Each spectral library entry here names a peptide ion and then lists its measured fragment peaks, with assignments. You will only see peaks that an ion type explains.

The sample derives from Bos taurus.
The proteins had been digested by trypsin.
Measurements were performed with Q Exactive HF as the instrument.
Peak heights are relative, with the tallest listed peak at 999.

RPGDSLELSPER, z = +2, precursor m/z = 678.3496
-----
112.087; 97 R-NH3 immonium
157.109; 237 y1-H2O
158.093; 104 y1-NH3
175.119; 561 y1
254.160; 91 b2
384.187; 272 y3-NH3
401.211; 59 y3
409.186; 63 b4-NH3
426.210; 660 b4
471.223; 54 y4-NH3
488.241; 81 y4
601.331; 209 y5
669.347; 636 prec-H2O^2
669.838; 999 prec-NH3^2
755.367; 150 b7
868.456; 73 b8
930.488; 562 y8
937.472; 58 b9-H2O
955.486; 208 b9
1028.486; 55 y9-NH3
1153.588; 57 a11
1181.585; 201 b11
1199.609; 235 y11
-----
Certainty: 0.99